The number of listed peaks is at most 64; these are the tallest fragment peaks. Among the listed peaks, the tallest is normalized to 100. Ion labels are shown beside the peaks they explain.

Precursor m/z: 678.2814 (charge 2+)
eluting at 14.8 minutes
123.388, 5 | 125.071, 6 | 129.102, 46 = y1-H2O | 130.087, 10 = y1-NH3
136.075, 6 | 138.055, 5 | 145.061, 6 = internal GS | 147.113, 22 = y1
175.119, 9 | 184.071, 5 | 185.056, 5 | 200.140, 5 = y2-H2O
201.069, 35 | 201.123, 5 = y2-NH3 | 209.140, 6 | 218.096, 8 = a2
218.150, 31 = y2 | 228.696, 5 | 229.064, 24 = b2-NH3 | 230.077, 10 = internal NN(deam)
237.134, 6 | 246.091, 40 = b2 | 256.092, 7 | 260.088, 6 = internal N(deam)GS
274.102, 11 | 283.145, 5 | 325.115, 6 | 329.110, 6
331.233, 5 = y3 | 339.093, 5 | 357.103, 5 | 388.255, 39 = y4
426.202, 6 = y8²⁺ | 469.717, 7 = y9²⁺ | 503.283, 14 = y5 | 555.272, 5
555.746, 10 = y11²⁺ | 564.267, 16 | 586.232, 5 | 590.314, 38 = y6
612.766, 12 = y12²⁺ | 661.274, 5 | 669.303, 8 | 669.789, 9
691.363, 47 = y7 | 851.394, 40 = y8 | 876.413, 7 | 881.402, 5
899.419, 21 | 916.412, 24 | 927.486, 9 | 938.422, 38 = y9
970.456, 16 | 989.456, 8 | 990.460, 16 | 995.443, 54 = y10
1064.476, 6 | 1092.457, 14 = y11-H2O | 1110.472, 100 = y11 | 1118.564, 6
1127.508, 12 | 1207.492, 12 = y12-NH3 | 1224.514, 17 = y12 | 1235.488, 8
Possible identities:
* MNN(deam)GSC(cam)TSDGLAK	secure, 99%
Mods: deamidation on N3 and carbamidomethylation on C6
Elemental formula: C51H86N16O23S2
Monoisotopic mass: 1354.5493 Da
Error: -0.8 ppm
Matched intensity: 67%
Bond coverage: 12 of 12
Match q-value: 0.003
Neutral mass: 1354.548 Da

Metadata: The peptides result from digestion with trypsin. For these measurements the instrument was Q Exactive HF and fragmentation was done by HCD.